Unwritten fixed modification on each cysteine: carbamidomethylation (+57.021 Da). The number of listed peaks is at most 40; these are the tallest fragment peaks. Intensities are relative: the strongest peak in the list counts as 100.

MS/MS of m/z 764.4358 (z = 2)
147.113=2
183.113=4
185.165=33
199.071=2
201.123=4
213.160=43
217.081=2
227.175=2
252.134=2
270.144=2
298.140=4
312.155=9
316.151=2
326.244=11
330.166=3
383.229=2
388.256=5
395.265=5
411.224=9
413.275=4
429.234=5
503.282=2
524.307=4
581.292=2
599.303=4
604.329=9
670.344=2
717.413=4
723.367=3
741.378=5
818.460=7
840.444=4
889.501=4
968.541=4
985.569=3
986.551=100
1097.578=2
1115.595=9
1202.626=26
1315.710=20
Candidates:
1. VILSEPATITN(deam)AAVK: almost certain
Elemental formula: C68H118N16O23
Precursor mass error: +1.0 ppm
Bond coverage: 11 of 14
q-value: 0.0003
Protein match: T9SS type B sorting domain-containing protein (Fjoh_4934, A5FA40)
Protein positions: 613-627
Taxon: Flavobacterium johnsoniae
Precursor neutral mass: 1526.857 Da
Order taken from the database: V1-I2, A12-V14
Peak assignments:
y1 147.113
y4 388.256
y5 503.282
y6 604.329
y7 717.413
y8 818.460
y9 889.501
y10 986.551
y11 1115.595
y12 1202.626
y13 1315.710
b2 213.160
b3 326.244
b4 413.275
y10-H2O 968.541
y11-H2O 1097.578
b4-H2O 395.265
b5-H2O 524.307
a2 185.165
int. LS-H2O 183.113
int. SE-H2O 199.071
int. LS 201.123
int. SE 217.081
int. IL 227.175
int. PAT-H2O 252.134
int. PAT 270.144
int. EPA 298.140
int. LSE-H2O 312.155
int. LSE 330.166
int. PATI 383.229
int. PATITN(deam) 599.303

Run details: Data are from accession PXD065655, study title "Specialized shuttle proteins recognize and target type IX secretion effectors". Sampled organism(s): Flavobacterium johnsoniae. The sample: strain: CJ1827 (streptomycin-resistant derivative of ATCC 17061); material: cell lysate; medium: Casitone Yeast Extract (CYE); extract: anti-GFP co-immunoprecipitation after DSSO cross-linking. The proteins had been digested by trypsin. The instrument used was Q Exactive Plus. Charge deconvolution was applied to those fragments whose charge was readable.